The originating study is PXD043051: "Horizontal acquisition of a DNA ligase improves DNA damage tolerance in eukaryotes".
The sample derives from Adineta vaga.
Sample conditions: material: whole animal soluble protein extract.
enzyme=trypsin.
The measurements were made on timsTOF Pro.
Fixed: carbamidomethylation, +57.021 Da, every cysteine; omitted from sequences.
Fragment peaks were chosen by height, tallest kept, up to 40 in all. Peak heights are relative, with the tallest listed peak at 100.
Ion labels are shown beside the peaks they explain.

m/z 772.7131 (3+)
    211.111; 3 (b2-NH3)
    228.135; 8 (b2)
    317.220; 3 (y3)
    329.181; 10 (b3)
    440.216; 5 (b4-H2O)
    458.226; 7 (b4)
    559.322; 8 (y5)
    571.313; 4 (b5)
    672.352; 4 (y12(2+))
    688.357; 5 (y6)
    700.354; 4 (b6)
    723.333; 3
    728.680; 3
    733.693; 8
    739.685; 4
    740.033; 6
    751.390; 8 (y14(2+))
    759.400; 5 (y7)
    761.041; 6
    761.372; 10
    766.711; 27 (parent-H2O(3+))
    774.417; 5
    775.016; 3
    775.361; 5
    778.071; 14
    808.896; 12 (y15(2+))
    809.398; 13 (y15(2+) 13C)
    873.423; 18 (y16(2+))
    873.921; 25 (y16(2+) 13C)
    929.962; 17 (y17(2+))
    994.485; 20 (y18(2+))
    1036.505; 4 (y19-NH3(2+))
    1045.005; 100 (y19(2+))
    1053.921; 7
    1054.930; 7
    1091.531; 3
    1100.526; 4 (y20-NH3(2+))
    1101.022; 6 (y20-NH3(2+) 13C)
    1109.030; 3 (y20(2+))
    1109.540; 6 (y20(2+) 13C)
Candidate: VQTELEDSAERADLAENQLGK
P(correct): 0.99
Alternatives: none close
PTMs: none
Monoisotopic mass: 2315.1241 Da
Precursor mass error: -2.9 ppm
Matched intensity: 80%
Cleavages seen: 12 of 20
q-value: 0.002